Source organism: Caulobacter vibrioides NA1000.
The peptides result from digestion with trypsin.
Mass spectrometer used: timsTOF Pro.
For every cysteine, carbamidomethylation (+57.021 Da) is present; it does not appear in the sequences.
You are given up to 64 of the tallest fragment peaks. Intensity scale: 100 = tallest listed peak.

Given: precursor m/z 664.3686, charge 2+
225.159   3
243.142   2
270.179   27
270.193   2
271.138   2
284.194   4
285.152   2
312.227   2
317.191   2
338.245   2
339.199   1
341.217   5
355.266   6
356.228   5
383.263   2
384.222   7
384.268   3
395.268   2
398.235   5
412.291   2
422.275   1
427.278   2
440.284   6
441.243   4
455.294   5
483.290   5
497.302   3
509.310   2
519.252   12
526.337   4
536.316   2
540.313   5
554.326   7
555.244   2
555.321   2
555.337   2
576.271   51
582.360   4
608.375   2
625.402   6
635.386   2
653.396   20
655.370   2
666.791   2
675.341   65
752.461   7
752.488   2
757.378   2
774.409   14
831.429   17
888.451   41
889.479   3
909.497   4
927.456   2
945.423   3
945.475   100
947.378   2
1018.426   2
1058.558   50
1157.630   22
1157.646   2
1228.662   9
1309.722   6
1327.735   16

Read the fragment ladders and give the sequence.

Precursor m/z = 664.3686, charge = 2+, neutral mass = 1326.723 Da.

y fragments, read from the C-terminus, starting with one water and one proton (19.018):
y? 317.191: +298.173 = an unread stretch
y? 519.252: +202.061 = possibly A + M, or D + S
y? 576.271: +57.019 = G
y? 675.341: +99.070 = V
y? 774.409: +99.068 = V
y? 831.429: +57.020 = G
y? 888.451: +57.022 = G
y? 945.475: +57.024 = G
y? 1058.558: +113.083 = L/I
y? 1157.630: +99.072 = V
y? 1228.662: +71.032 = A
Step from the last y ion to MH+: 99.07 = V

The b series goes from the N-terminus, and its starting value is a proton (1.007):
b? 270.179: +269.172 = possibly L/I + R
b? 383.263: +113.084 = L/I
b? 440.284: +57.021 = G
b? 497.302: +57.018 = G
b? 554.326: +57.024 = G
b? 653.396: +99.070 = V
b? 752.461: +99.065 = V

These singly charged ions give only part of the sequence: VAVLGGGVVG<202.061><298.173>. Mass does not tell L from I, so L stands for either.

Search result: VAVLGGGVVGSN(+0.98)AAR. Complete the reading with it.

- SN(+0.98): calculated 202.059, observed 202.061
- AAR: calculated 298.175, observed 298.173
Whole peptide: calculated 1326.726 Da, measured 1326.723.

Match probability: 0.95
Ion assignments: 270.179 = b3 | 271.138 = int. GGGV | 284.194 = int. AVL | 285.152 = int. LGGG | 317.191 = y3 | 341.217 = int. AVLG | 383.263 = b4 | 412.291 = a5 | 422.275 = b5-H2O | 440.284 = b5 | 497.302 = b6 | 519.252 = y5 | 526.337 = a7 | 536.316 = b7-H2O | 554.326 = b7 | 576.271 = y6 | 625.402 = a8 | 635.386 = b8-H2O | 653.396 = b8 | 655.370 = parent-H2O^2+ | 675.341 = y7 | 752.461 = b9 | 757.378 = y8-NH3 | 774.409 = y8 | 831.429 = y9 | 888.451 = y10 | 927.456 = y11-H2O | 945.475 = y11 | 1058.558 = y12 | 1157.630 = y13 | 1228.662 = y14 | 1327.735 = parent